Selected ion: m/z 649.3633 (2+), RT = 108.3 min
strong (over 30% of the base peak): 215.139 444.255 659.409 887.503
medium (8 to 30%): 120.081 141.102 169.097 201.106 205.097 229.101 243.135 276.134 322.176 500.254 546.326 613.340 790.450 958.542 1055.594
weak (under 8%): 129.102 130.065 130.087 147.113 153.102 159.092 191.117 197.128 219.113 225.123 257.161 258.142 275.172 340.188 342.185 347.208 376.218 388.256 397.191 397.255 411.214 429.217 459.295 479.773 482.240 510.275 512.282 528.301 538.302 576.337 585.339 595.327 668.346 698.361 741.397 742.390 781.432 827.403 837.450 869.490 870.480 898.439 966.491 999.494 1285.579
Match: ELPAPMLSAIQK
Certainty: almost certain
Not ruled out: none found
Molecular formula: C58H100N14O17S
Explained intensity: 79%
Bonds covered: 10 of 11
Source protein: Protein MMS22-like (MMS22L, Q6ZRQ5)
Protein positions: 985-996
Fragment matches: y1 at 147.113 | y2 at 275.172 | y3 at 388.256 | y4 at 459.295 | y5 at 546.326 | y6 at 659.409 | y7 at 790.450 | y8 at 887.503 | y8 2+ at 444.255 | y9 at 958.542 | y9 2+ at 479.773 | y10 at 1055.594 | y10 2+ at 528.301 | b2 at 243.135 | b3 at 340.188 | y1-H2O at 129.102 | y1-NH3 at 130.087 | y2-H2O at 257.161 | y2-NH3 at 258.142 | y8-H2O at 869.490 | y8-NH3 at 870.480 | b2-H2O at 225.123 | b3-H2O at 322.176 | a2 at 215.139 | int PA-CO at 141.102 | int PA at 169.097 | int PM-CO at 201.106 | int PM at 229.101 | int PML at 342.185 | int PAPM at 397.191 | int PMLS at 429.217 | int PMLSA at 500.254 | int PAPML at 510.275 | int PMLSAI at 613.340
Likely co-fragmented peptide: FGAVWTGDNTAEWDHLK, charge 3, m/z 649.64; its peaks: b2 at 205.097 | b3 at 276.134 | y3 at 397.255 | y4 at 512.282 | y5 at 698.361 | y6 at 827.403 | y7 at 898.439 | y8 at 999.494 | y11 at 1285.579

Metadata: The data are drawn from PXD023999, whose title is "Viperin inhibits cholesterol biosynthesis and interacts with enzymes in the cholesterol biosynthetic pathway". The origin of the sample is Homo sapiens. The sample: strain: HEK293T; material: cells; genotype: 3x-FLAG-viperin overexpression; treatment: anti-FLAG pull-down; extract: anti-FLAG immunoprecipitation. Enzymatic digestion was performed using trypsin. Data were collected with HCD fragmentation on Orbitrap Fusion.